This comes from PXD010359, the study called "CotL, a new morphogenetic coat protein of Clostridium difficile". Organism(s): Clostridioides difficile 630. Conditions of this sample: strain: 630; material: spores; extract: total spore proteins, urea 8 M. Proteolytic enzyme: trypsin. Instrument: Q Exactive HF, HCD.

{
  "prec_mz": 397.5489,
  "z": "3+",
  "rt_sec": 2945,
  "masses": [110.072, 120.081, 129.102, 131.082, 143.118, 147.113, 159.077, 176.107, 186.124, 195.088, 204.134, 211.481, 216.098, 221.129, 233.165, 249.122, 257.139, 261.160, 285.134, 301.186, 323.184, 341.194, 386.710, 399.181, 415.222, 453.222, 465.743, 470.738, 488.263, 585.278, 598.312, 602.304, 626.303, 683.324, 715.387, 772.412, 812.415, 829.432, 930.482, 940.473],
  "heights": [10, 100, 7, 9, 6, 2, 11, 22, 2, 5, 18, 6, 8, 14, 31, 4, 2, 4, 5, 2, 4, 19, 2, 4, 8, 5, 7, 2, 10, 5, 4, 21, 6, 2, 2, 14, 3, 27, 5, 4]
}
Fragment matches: 147.113 is y1 +K; 204.134 is y2 +G; 341.194 is y3 +H; 488.263 is y4 +F; 602.304 is y5 +N; 715.387 is y6 +L; 772.412 is y7 +G; 386.710 is y7^2; 829.432 is y8 +G; 415.222 is y8^2; 930.482 is y9 +T; 465.743 is y9^2; 261.160 is b2 +IF; 129.102 is y1-H2O; 186.124 is y2-H2O; 323.184 is y3-H2O; 585.278 is y5-NH3; 233.165 is a2; 131.082 is TG-CO internal; 159.077 is TG internal; 195.088 is HG internal; 216.098 is TGG internal; 221.129 is FT-CO internal; 249.122 is FT internal; 257.139 is FH-CO internal; 285.134 is FH internal; 399.181 is NFH internal; 110.072 is H immonium; 120.081 is F immonium
Likeliest peptide: IFTGGLNFHGK
Conf.: confident, 99%
Elemental formula: C56H83N15O14
Error: +0.4 ppm
Backbone bonds with an ion: 9 of 10
Protein match: Peptidase T (pepT, Q18AP6)
Organism: Clostridioides difficile
Precursor neutral mass: 1189.625 Da
Termini: one end was not made by the enzyme